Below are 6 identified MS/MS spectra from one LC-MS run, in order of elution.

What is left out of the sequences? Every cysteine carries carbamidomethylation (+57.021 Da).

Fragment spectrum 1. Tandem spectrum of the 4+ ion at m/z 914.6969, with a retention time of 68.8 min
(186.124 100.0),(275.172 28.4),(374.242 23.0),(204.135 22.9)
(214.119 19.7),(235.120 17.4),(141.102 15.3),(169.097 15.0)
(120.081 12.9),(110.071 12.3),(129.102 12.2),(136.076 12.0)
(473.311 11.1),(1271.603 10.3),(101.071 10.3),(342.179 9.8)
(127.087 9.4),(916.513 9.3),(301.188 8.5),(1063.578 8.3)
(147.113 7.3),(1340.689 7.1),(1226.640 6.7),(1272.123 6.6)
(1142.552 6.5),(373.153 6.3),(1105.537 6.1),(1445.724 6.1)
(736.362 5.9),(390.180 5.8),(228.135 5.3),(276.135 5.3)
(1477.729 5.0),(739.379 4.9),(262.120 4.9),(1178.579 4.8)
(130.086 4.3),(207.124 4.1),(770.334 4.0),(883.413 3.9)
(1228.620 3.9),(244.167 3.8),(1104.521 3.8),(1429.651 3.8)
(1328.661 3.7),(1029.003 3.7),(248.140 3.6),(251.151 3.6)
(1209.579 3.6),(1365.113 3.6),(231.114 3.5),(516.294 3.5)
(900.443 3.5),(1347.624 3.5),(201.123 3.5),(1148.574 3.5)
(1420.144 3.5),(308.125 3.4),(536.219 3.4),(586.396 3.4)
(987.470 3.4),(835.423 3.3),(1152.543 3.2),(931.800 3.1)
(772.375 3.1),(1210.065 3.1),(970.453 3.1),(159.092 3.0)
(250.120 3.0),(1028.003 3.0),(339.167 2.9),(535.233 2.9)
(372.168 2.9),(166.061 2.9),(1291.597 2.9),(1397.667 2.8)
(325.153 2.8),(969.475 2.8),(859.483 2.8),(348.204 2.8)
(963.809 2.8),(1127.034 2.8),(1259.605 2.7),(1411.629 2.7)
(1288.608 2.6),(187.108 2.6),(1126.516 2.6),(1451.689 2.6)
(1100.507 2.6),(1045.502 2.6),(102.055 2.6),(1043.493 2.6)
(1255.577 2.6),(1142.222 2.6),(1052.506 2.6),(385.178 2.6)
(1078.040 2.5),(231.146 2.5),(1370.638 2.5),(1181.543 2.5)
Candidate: NVQFNYPHLSVSDVTQNSFHNYFGGSEIVVAGK picked at isotope +1 (good)
Explained intensity: 64%
Ions assigned: 101.07 immonium Q | 102.06 immonium E | 110.07 immonium H | 120.08 immonium F | 129.10 y1-H2O | 130.09 y1-NH3 | 136.08 immonium Y | 147.11 y1 | 186.12 a2 | 187.11 y2-NH3 | 201.12 internal-LS | 204.14 y2 | 207.12 internal-PH-CO | 214.12 b2 | 228.14 internal-VQ | 235.12 internal-PH | 248.14 internal-QF-CO | 251.15 internal-HL | 262.12 internal-FN | 275.17 y3 | 276.14 internal-QF | 325.15 b3-NH3 | 342.18 b3 | 348.20 internal-PHL | 372.17 internal-SFH | 374.24 y4 | 390.18 internal-QFN | 473.31 y5 | 586.40 y6 | 739.38 y14^2+ | 772.38 b20^3+ | 859.48 y9 | 916.51 y10 | 963.81 y27^3+ | 1028.00 y19^2+ | 1063.58 y11 | 1178.58 y22^2+ | 1226.64 y12 | 1271.60 y24^2+ | 1340.69 y13 | 1477.73 y14

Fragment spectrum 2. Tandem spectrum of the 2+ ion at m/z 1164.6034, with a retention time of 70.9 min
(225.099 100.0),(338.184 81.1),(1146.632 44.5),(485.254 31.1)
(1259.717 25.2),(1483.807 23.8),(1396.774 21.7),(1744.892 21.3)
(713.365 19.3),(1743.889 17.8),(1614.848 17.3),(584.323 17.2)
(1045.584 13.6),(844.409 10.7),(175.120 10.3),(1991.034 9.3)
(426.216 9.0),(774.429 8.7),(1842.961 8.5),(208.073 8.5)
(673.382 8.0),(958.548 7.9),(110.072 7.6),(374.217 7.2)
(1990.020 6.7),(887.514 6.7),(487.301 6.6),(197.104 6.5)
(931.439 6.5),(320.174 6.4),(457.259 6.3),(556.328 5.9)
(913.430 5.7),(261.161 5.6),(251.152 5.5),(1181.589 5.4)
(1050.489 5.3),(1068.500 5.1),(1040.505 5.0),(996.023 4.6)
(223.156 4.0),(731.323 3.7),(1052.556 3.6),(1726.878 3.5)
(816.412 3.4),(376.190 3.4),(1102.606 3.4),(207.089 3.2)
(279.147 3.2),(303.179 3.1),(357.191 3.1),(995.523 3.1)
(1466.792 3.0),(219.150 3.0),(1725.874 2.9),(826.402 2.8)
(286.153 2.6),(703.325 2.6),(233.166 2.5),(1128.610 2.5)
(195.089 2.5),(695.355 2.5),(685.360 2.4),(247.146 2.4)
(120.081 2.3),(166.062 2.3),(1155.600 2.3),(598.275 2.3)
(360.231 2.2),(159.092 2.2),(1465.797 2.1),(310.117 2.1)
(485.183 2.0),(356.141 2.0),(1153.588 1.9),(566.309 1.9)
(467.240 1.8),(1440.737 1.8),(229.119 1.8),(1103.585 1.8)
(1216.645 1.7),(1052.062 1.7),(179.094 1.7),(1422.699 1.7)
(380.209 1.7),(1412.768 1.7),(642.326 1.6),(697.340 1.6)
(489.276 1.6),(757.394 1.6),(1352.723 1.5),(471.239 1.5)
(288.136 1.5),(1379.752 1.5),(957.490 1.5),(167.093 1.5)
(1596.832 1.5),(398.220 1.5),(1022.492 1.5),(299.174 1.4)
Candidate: SHIFVEMSHITSALTWLAQR picked at isotope +1 (firm)
Explained intensity: 91%
Ions assigned: 110.07 immonium H | 120.08 immonium F | 159.09 immonium W | 175.12 y1 | 197.10 a2 | 207.09 b2-H2O | 219.15 internal-FV-CO | 223.16 internal-HI-CO | 225.10 b2 | 229.12 internal-VE | 233.17 internal-IF-CO | 247.15 internal-FV | 251.15 internal-HI | 261.16 internal-IF | 286.15 y2-NH3 | 288.14 internal-TW | 303.18 y2 | 320.17 b3-H2O | 338.18 b3 | 356.14 internal-MSH | 357.19 y3-NH3 | 360.23 internal-IFV | 374.22 y3 | 376.19 internal-FVE | 398.22 internal-HIF | 457.26 a4 | 467.24 b4-H2O | 485.18 internal-EMSH | 485.25 b4 | 487.30 y4 | 489.28 internal-IFVE | 556.33 a5 | 566.31 b5-H2O | 584.32 b5 | 673.38 y5 | 695.36 b6-H2O | 713.37 b6 | 774.43 y6 | 816.41 a7 | 826.40 b7-H2O | 844.41 b7 | 887.51 y7 | 913.43 b8-H2O | 931.44 b8 | 958.55 y8 | 995.52 y17^2+ | 996.02 y17^2+ isotope | 1040.51 a9 | 1045.58 y9 | 1050.49 b9-H2O | 1052.06 y18^2+ | 1052.56 y18^2+ isotope | 1068.50 b9 | 1146.63 y10 | 1153.59 a10 | 1155.60 p-NH3^2+ | 1181.59 b10 | 1259.72 y11 | 1379.75 y12-NH3 | 1396.77 y12 | 1422.70 b13-H2O | 1465.80 y13-H2O | 1466.79 y13-NH3 | 1483.81 y13 | 1596.83 y14-H2O | 1614.85 y14 | 1725.87 y15-H2O | 1726.88 y15-NH3 | 1743.89 y15 | 1744.89 y15 isotope | 1842.96 y16 | 1990.02 y17 | 1991.03 y17 isotope

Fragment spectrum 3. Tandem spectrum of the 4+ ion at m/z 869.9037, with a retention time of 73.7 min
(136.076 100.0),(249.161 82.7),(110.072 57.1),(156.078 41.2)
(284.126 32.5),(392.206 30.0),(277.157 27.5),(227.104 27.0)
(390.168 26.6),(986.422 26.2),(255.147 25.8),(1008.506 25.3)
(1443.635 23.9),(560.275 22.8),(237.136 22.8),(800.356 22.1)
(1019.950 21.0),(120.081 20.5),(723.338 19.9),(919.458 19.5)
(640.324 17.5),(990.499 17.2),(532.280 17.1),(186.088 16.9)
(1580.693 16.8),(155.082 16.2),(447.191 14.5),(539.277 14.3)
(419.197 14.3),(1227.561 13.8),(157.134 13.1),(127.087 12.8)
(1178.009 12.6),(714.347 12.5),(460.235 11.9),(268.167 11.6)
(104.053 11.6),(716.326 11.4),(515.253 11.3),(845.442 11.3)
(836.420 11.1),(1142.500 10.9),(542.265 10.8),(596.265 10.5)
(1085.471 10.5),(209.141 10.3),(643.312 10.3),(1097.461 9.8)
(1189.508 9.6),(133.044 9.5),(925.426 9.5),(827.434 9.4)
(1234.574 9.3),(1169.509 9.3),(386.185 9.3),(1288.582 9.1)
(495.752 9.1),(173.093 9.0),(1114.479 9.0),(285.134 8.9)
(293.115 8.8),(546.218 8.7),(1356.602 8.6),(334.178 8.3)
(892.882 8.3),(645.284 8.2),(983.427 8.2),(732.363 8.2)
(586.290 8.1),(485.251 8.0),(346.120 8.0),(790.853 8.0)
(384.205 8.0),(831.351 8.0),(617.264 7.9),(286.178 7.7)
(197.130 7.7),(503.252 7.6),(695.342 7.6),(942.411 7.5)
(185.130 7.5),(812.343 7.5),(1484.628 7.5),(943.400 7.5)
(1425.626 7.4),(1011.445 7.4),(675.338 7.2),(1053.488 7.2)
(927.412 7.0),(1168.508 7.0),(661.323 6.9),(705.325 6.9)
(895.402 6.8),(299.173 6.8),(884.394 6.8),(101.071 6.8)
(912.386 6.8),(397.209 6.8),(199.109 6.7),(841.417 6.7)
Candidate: YLGPEYLTAIANMGQCLHSELQDACTFHVH picked at isotope +1 (firm)
Explained intensity: 79%
Ions assigned: 101.07 immonium Q | 104.05 immonium M | 110.07 immonium H | 120.08 immonium F | 127.09 internal-GP-CO | 133.04 immonium C(cam) | 136.08 immonium Y | 155.08 internal-GP | 156.08 y1 | 157.13 internal-AI-CO | 173.09 internal-TA | 185.13 internal-AI | 186.09 internal-AN | 199.11 internal-PE-CO | 227.10 internal-PE | 237.14 y2-H2O | 249.16 a2 | 255.15 y2 | 268.17 internal-LGP | 277.16 b2 | 284.13 internal-GPE | 285.13 internal-FH | 286.18 internal-LTA | 293.12 internal-EY | 299.17 internal-IAN | 334.18 b3 | 346.12 internal-GQC | 384.21 internal-FHV | 386.19 internal-TFH | 390.17 internal-PEY | 392.21 y3 | 397.21 internal-LGPE | 447.19 internal-GPEY | 485.25 internal-TFHV | 503.25 internal-PEYL | 532.28 a5 | 539.28 y4 | 542.27 b5-H2O | 546.22 internal-CTFH | 560.28 b5 | 640.32 y5 | 675.34 internal-PEYLTA | 695.34 a6 | 705.33 b6-H2O | 723.34 b6 | 790.85 y13^2+ | 800.36 y6 | 836.42 b7 | 919.46 b8-H2O | 927.41 y15^2+ | 986.42 y8 | 990.50 b9-H2O | 1008.51 b9 | 1011.45 y17-NH3^2+ | 1019.95 y17^2+ | 1085.47 y18^2+ | 1097.46 y9-NH3 | 1114.48 y9 | 1142.50 y19^2+ | 1169.51 y20-NH3^2+ | 1178.01 y20^2+ | 1227.56 y10 | 1356.60 y11 | 1425.63 y12-H2O | 1443.64 y12 | 1580.69 y13

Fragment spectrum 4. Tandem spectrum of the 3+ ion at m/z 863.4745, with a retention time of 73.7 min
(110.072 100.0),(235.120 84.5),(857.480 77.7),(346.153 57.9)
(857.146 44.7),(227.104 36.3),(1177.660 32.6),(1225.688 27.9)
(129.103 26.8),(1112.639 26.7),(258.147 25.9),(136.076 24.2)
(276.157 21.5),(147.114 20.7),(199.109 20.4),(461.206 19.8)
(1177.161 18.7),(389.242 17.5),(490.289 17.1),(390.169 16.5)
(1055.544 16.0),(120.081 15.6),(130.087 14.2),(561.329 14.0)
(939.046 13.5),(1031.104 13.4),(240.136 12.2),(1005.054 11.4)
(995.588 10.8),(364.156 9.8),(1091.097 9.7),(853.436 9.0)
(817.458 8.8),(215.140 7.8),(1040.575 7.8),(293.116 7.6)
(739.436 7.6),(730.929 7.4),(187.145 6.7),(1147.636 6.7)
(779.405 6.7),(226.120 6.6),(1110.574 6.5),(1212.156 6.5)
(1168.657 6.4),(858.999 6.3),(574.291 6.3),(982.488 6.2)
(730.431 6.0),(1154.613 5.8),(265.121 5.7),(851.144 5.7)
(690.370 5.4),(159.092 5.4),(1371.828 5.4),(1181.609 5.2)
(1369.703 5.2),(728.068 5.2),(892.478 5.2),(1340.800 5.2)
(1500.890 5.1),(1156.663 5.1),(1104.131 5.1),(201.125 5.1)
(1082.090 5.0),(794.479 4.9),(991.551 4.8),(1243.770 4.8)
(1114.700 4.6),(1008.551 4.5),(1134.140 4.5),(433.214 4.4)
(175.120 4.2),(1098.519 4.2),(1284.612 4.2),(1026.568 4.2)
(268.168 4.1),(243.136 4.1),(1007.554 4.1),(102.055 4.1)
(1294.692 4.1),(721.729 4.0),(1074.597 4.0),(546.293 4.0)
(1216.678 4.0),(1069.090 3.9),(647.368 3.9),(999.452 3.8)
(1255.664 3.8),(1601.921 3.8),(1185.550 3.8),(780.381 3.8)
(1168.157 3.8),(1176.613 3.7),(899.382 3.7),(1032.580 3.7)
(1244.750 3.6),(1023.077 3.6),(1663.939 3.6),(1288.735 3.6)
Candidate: HPEYAISLLLRLAKEYEATLEK picked at isotope +1 (firm)
Explained intensity: 80%
Ions assigned: 102.06 immonium E | 110.07 immonium H | 129.10 y1-H2O | 130.09 y1-NH3 | 136.08 immonium Y | 147.11 y1 | 187.15 internal-TL-CO | 199.11 internal-PE-CO | 201.13 internal-IS | 215.14 internal-TL | 227.10 internal-PE | 235.12 b2 | 243.14 internal-LE | 258.15 y2-H2O | 265.12 internal-EY-CO | 276.16 y2 | 293.12 internal-EY | 346.15 b3-H2O | 389.24 y3 | 390.17 internal-PEY | 461.21 internal-PEYA | 490.29 y4 | 561.33 y5 | 574.29 internal-PEYAI | 647.37 b11^2+ | 690.37 y6 | 730.43 b13-H2O^2+ | 730.93 b13-H2O^2+ isotope | 739.44 b13^2+ | 794.48 b14-H2O^2+ | 817.46 y21^3+ | 853.44 y7 | 857.15 p-H2O^3+ | 857.48 p-NH3^3+ | 859.00 b15-H2O^2+ | 939.05 y16^2+ | 995.59 y17^2+ | 1005.05 b17-H2O^2+ | 1031.10 y18^2+ | 1040.58 b18-H2O^2+ | 1091.10 b19-H2O^2+ | 1104.13 y19-NH3^2+ | 1110.57 y9 | 1112.64 y19^2+ | 1147.64 b20-H2O^2+ | 1168.16 y20-H2O^2+ | 1168.66 y20-NH3^2+ | 1177.16 y20^2+ | 1177.66 y20^2+ isotope | 1181.61 y10 | 1212.16 b21-H2O^2+ | 1216.68 y21-H2O^2+ | 1225.69 y21^2+ | 1294.69 y11

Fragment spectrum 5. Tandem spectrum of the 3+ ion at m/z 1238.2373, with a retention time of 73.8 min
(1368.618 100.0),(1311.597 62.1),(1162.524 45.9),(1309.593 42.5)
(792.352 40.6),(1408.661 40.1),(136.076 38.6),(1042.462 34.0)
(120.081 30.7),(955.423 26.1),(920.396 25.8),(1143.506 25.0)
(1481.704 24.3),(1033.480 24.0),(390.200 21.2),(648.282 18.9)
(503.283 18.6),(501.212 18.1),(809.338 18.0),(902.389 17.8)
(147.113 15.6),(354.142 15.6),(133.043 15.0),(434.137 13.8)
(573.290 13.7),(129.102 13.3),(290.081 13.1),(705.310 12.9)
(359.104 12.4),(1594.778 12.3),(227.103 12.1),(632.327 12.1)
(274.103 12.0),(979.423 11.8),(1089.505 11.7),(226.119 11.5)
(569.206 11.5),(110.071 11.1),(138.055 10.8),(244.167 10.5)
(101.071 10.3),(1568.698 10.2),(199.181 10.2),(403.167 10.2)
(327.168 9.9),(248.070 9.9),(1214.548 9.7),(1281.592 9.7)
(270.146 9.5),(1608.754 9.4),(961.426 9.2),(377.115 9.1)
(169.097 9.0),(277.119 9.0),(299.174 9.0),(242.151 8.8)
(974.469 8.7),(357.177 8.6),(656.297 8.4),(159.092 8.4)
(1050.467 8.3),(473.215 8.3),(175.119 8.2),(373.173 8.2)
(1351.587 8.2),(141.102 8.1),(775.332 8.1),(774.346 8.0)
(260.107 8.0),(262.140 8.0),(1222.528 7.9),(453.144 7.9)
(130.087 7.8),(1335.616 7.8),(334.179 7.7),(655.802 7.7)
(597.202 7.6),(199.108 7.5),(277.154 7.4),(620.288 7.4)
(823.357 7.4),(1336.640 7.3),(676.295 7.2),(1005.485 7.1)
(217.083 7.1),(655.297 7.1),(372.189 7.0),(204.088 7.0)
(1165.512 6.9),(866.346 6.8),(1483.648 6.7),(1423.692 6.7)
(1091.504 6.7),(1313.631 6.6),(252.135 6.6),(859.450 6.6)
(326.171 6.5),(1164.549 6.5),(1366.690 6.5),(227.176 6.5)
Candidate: TDHFFGSQLEFVCSEGYILIGPATSYCEIQDK picked at isotope +1 (firm)
Explained intensity: 81%
Ions assigned: 101.07 immonium Q | 110.07 immonium H | 120.08 immonium F | 129.10 y1-H2O | 130.09 y1-NH3 | 133.04 immonium C(cam) | 136.08 immonium Y | 141.10 internal-PA-CO | 147.11 y1 | 169.10 internal-PA | 199.18 internal-IL-CO | 217.08 b2 | 226.12 internal-GPA | 227.18 internal-IL | 242.15 internal-QL | 248.07 internal-CS | 252.14 internal-PAT-H2O | 260.11 internal-VC | 262.14 y2 | 270.15 internal-PAT | 274.10 internal-SEG | 277.12 internal-EF | 277.15 internal-YI | 290.08 internal-CE | 327.17 internal-GPAT | 334.18 internal-GYI | 354.14 b3 | 357.18 internal-IQD | 359.10 internal-CSE-H2O | 372.19 y3-H2O | 373.17 y3-NH3 | 377.12 internal-CSE | 390.20 y3 | 403.17 internal-CEI | 434.14 internal-CSEG | 453.14 internal-YCE | 473.22 a4 | 501.21 b4 | 503.28 y4 | 620.29 a5 | 632.33 y5 | 648.28 b5 | 655.30 b11^2+ | 655.80 b11^2+ isotope | 656.30 y11^2+ | 676.30 y12-NH3^2+ | 705.31 b6 | 774.35 y6-H2O | 775.33 y6-NH3 | 792.35 y6 | 902.39 b8-H2O | 920.40 b8 | 955.42 y7 | 1005.49 a9 | 1033.48 b9 | 1042.46 y8 | 1050.47 b18-H2O^2+ | 1143.51 y9 | 1162.52 b10 | 1214.55 y10 | 1281.59 a11 | 1309.59 b11 | 1311.60 y11 | 1351.59 y12-NH3 | 1368.62 y12 | 1408.66 b12 | 1481.70 y13 | 1568.70 b13 | 1594.78 y14

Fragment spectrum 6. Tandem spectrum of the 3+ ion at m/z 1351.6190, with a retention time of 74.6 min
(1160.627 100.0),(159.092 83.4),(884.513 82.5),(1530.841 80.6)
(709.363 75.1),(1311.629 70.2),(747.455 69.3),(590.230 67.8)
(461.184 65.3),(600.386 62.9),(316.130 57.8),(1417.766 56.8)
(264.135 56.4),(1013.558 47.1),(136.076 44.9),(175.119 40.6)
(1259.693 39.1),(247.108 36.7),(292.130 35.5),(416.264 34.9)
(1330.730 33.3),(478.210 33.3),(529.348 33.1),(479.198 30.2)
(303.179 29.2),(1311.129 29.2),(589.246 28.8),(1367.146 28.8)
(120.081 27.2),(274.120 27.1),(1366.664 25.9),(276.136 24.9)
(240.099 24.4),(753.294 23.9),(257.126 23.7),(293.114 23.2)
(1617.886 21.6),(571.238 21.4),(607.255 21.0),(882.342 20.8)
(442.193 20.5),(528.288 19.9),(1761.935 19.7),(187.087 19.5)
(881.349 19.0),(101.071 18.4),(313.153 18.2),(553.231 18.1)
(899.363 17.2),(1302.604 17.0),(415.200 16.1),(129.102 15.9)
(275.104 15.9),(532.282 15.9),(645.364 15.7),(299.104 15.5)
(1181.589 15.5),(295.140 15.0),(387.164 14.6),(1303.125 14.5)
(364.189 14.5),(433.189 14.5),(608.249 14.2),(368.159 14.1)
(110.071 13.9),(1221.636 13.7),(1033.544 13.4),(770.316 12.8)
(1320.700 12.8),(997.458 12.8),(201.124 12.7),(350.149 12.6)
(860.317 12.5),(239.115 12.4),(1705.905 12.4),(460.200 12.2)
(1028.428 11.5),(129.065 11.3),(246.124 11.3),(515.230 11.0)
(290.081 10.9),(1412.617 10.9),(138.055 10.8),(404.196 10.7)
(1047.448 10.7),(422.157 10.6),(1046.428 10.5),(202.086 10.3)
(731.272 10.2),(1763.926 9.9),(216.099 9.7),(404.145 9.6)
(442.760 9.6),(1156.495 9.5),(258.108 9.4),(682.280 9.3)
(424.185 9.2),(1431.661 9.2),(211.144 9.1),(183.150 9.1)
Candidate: QYWEYEFQQQPSQEECEGSSLSAVFEHFALLQR picked at isotope +2 (firm)
Explained intensity: 75%
Ions assigned: 101.07 a1 | 110.07 immonium H | 120.08 immonium F | 136.08 immonium Y | 159.09 immonium W | 175.12 y1 | 201.12 internal-SL | 216.10 internal-SQ | 240.10 internal-QE-H2O | 257.13 internal-QQ | 258.11 internal-QE | 264.14 a2 | 274.12 b2-H2O | 275.10 b2-NH3 | 276.14 internal-FQ | 290.08 internal-EC | 292.13 b2 | 293.11 internal-EY | 295.14 internal-QPS-H2O | 303.18 y2 | 313.15 internal-QPS | 316.13 internal-WE | 350.15 internal-YW | 404.15 internal-EYE-H2O | 404.20 internal-FQQ | 416.26 y3 | 422.16 internal-EYE | 442.19 internal-PSQE | 442.76 y7^2+ | 460.20 b3-H2O | 461.18 b3-NH3 | 478.21 b3 | 479.20 internal-YWE | 529.35 y4 | 571.24 internal-PSQEE | 589.25 b4-H2O | 590.23 b4-NH3 | 600.39 y5 | 607.26 b4 | 731.27 internal-PSQEEC | 747.46 y6 | 753.29 b5-NH3 | 770.32 b5 | 881.35 b6-H2O | 882.34 b6-NH3 | 884.51 y7 | 899.36 b6 | 1013.56 y8 | 1028.43 b7-H2O | 1046.43 b7 | 1160.63 y9 | 1259.69 y10 | 1302.60 y23-NH3^2+ | 1311.13 y23^2+ | 1311.63 y23^2+ isotope | 1330.73 y11 | 1417.77 y12 | 1530.84 y13 | 1617.89 y14 | 1761.94 y16

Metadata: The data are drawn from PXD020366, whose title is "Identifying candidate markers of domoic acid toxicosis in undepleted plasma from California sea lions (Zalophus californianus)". Sample source (organism): Zalophus californianus. Re-analysis of undepleted plasma from California sea lions with or without chronic domoic acid toxicosis, to find candidate protein markers of the disease. 31 plasma samples (14 with toxicosis, 17 without) were analysed in randomized order by label-free shotgun proteomics, with a pooled sample as technical replicate. Sample conditions: material: plasma, undepleted. Proteins were subjected to digestion with trypsin. The instrument used was Orbitrap Fusion Lumos.